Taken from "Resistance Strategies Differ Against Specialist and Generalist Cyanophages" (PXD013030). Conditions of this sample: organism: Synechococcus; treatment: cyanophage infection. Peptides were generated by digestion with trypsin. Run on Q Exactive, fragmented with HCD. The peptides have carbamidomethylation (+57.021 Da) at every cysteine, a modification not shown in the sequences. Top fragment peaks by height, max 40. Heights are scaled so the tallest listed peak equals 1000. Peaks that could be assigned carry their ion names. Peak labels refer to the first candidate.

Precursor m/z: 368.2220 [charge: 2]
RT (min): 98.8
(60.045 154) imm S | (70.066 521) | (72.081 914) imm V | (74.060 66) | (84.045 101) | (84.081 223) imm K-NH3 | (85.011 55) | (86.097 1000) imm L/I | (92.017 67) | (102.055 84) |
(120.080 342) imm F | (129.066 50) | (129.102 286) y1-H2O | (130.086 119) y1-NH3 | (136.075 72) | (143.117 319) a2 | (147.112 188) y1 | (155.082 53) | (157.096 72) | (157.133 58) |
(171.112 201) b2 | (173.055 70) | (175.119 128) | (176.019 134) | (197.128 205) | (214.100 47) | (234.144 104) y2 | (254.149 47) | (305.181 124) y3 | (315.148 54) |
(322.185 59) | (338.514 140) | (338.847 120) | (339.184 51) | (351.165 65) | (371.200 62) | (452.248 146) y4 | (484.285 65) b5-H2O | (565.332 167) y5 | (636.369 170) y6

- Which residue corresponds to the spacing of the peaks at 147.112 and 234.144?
  Delta = 87.032; match: serine (S) (residue mass 87.032).

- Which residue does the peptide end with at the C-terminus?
  Lysine, written K.

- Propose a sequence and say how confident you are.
  VAIFASK
Match confidence: high, 99%
Not ruled out: nothing close

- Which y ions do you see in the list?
  y1, y2, y3, y4, y5 and y6.

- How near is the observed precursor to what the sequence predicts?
  Error in ppm: -4.4 (calculated m/z 368.2236).

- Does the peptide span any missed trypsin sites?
  It has none.